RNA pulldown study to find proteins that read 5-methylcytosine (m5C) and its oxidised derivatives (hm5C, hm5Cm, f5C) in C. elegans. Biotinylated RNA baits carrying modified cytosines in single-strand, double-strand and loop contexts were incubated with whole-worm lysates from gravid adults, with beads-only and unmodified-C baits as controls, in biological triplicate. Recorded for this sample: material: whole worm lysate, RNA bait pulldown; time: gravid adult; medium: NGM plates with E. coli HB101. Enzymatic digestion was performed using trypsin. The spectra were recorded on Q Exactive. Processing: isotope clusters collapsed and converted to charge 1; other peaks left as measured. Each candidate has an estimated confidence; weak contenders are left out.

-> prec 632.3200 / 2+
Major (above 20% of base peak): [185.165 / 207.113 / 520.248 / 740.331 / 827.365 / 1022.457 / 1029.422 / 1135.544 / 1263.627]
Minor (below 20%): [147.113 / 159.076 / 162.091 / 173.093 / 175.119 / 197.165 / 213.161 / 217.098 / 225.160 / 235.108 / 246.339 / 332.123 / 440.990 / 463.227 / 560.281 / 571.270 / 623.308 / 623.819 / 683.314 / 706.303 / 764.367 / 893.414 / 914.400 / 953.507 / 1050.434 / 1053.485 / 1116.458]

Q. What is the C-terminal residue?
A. R = arginine.

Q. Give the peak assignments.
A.
- 175.119: y1
- 225.160: b2-17
- 623.308: precursor-18(2+)
- 623.819: precursor-17(2+)
- 764.367: y6
- 893.414: y7
- 1022.457: y8
- 1135.544: y9

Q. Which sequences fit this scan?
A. KLEEFQENAR
ID confidence: 99%
Lower-ranked matches: none